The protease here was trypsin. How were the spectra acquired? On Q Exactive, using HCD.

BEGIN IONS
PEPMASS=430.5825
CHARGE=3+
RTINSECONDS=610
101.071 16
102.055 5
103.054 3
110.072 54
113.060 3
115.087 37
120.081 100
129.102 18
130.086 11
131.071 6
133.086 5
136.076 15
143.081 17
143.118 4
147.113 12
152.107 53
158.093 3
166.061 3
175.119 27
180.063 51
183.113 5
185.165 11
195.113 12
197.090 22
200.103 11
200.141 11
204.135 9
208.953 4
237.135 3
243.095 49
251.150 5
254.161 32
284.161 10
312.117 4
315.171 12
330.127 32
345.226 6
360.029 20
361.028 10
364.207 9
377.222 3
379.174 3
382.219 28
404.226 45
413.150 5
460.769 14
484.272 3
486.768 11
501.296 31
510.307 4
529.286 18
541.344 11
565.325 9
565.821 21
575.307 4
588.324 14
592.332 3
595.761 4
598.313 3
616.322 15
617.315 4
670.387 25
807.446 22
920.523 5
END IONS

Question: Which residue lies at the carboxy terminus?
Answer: Arginine, symbol R.

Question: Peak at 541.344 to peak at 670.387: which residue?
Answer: gap=129.043; residue=glutamate (E); residue mass=129.043

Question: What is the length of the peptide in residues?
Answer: A total of 11 residues.

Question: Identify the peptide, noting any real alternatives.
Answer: AAQVLHEK[Crotonyl]GIR (confident, 99%)

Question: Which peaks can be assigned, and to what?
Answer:
* 101.071 = imm(Q)
* 102.055 = imm(E)
* 110.072 = imm(H)
* 115.087 = a2
* 143.081 = b2
* 158.093 = y1-NH3
* 175.119 = y1
* 345.226 = y3
* 404.226 = y6++
* 460.769 = y7++
* 501.296 = y8-H2O++
* 510.307 = y8++
* 541.344 = y4
* 565.325 = y9-H2O++
* 565.821 = y9-NH3++
* 670.387 = y5
* 807.446 = y6
* 920.523 = y7